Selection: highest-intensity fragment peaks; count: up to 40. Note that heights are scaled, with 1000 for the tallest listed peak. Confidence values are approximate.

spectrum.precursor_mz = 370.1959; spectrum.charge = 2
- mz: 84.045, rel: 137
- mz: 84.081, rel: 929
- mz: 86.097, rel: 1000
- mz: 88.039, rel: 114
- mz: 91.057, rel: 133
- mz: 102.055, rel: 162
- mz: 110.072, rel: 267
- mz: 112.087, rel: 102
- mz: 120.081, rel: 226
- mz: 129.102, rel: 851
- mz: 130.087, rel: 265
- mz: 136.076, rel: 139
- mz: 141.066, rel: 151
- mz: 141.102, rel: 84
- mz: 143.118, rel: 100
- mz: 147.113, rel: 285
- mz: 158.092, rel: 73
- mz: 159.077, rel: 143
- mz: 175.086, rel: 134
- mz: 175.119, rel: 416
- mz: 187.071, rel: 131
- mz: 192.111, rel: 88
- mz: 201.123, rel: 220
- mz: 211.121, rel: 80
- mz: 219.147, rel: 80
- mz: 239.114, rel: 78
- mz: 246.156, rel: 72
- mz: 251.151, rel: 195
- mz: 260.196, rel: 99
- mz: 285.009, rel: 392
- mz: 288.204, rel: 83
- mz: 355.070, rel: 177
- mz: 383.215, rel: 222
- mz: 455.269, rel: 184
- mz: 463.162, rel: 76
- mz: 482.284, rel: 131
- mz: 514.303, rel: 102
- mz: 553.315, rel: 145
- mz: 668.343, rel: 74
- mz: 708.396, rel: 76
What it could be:
1. ADAVHAR | 0.99
Monoisotopic mass: 738.3773 Da
Mass error: -0.1 ppm
Intensity explained: 22%
Bonds covered: 6 of 6
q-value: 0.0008
Observed mass: 738.377 Da
What each peak is: y1 = 175.119 | immonium H = 110.072 | y3 = 383.215 | y5 = 553.315 | a2 = 159.077 | b2 = 187.071 | y4 = 482.284 | immonium D = 88.039 | immonium R-NH3 = 112.087 | y6 = 668.343 | y1-NH3 = 158.092 | y2 = 246.156

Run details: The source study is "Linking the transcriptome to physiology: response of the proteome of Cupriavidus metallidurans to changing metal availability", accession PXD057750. Sampled organism(s): Cupriavidus metallidurans CH34. Experimental condition: medium: Tris-buffered mineral salt medium with sodium gluconate. Proteolytic enzyme: trypsin. Measured on Orbitrap Exploris 480 (HCD).